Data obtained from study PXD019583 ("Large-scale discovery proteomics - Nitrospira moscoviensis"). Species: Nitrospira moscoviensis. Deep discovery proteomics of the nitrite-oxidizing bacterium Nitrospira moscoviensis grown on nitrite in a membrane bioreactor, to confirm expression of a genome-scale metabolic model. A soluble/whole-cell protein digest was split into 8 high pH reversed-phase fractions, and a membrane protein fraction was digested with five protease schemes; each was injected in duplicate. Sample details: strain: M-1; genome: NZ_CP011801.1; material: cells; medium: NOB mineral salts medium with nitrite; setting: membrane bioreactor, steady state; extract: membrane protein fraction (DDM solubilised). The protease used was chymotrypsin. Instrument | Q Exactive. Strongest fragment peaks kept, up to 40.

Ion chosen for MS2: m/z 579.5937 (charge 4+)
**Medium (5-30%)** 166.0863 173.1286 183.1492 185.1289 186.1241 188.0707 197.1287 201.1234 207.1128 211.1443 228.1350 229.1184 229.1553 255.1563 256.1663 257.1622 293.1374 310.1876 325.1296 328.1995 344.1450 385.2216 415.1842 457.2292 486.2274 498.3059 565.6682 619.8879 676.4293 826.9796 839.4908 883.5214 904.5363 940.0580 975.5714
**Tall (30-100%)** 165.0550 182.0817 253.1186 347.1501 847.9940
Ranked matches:
#1 AGKAGITKKGVVQILDDLAALAY (prob. 0.90)
PTMs: none
Formula: C105H179N27O31
Monoisotopic mass: 2314.3260 Da
Mass error: +8.5 ppm
Matched intensity: 68%
Backbone bonds with an ion: 12 of 22
Source protein: Viral histone-like protein (hupB, A0A0K2GIF8)
Protein's organism: Nitrospira moscoviensis
Order taken from the database: A1-K3, T7-Q13, L15-D17
Ion assignments:
  182.0817 y1
  185.1289 internal LA
  186.1241 internal GK
  201.1234 internal LD-CO
  228.1350 internal VQ
  229.1184 internal LD
  253.1186 y2
  256.1663 internal GVV
  257.1622 b3
  310.1876 b4-H2O
  328.1995 b4
  344.1450 internal LDD
  385.2216 b5
  415.1842 internal DDLA
  457.2292 internal ILDD
  498.3059 b6
  565.6682 b17^3+
  619.8879 b13^2+
  676.4293 b14^2+
  839.4908 b17-NH3^2+
  847.9940 b17^2+
  904.5363 b18^2+
  940.0580 b19^2+
  975.5714 b20^2+